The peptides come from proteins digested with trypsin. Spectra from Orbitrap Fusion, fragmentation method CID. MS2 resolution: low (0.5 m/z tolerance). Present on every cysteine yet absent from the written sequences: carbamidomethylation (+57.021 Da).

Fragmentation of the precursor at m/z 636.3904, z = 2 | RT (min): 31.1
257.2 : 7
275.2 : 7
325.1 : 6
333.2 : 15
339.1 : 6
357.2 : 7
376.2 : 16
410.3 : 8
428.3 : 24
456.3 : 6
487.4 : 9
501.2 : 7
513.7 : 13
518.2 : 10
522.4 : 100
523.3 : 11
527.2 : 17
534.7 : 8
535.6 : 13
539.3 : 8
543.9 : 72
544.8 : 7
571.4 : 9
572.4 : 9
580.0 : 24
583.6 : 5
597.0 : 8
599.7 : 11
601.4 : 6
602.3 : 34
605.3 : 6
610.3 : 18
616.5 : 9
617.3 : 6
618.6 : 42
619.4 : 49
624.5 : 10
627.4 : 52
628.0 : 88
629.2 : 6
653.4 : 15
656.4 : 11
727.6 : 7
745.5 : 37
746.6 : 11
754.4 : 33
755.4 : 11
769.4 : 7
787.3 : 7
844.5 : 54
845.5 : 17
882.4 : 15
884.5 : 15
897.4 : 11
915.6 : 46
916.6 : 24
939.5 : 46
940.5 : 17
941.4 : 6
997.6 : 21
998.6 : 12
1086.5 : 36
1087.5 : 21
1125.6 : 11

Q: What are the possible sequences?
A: LDKAVEEVIKK - 99%

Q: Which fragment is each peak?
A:
257.2: y2-H2O
275.2: y2
339.1: b3-H2O
357.2: b3
410.3: b4-H2O
428.3: b4
487.4: y4
522.4: y9++
527.2: b5
580.0: y10++
616.5: y5
627.4: precursor-H2O++
656.4: b6
727.6: y6-H2O
745.5: y6
746.6: y6 13C
844.5: y7
845.5: y7 13C
884.5: b8
915.6: y8
916.6: y8 13C
997.6: b9
998.6: b9 13C
1125.6: b10

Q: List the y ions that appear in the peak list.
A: y2, y4, y5, y6, y7, y8, y9 and y10.